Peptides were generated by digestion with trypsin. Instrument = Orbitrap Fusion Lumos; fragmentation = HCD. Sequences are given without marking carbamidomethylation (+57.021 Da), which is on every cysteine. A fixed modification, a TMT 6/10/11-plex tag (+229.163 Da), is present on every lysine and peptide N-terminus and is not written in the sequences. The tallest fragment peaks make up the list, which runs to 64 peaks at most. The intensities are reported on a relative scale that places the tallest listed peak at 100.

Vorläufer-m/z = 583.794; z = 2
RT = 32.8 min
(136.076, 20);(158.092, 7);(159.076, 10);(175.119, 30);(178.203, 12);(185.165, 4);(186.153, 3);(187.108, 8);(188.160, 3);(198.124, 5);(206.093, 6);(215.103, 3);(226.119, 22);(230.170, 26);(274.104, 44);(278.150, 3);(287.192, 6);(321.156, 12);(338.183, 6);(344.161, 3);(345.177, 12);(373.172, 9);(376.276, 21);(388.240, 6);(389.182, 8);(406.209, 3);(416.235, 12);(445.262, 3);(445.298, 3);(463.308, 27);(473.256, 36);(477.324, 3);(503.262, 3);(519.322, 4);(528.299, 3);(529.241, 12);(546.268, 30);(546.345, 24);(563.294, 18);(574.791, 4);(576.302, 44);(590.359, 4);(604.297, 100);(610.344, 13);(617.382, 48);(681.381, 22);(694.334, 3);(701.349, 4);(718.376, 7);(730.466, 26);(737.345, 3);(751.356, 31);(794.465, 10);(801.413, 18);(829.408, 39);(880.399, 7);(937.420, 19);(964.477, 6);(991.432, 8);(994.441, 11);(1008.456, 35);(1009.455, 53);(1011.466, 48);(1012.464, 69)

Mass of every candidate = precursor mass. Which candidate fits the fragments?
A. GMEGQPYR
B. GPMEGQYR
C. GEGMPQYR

C (GEGMPQYR). Per candidate, the matched b and y ions number 7 for A, 6 for B and 12 for C.

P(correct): 99%
Fragment assignments: 136.076 imm. Y; 158.092 y1-NH3; 175.119 y1; 230.170 tag ion; 287.192 b1; 321.156 y2-NH3; 338.183 y2; 388.240 a2; 389.182 int PQY; 416.235 b2; 445.262 a3; 473.256 b3; 546.268 y4-NH3; 563.294 y4; 574.791 precursor-H2O++; 576.302 a4; 604.297 b4; 694.334 y5; 701.349 b5; 751.356 y6; 801.413 a6; 829.408 b6; 880.399 y7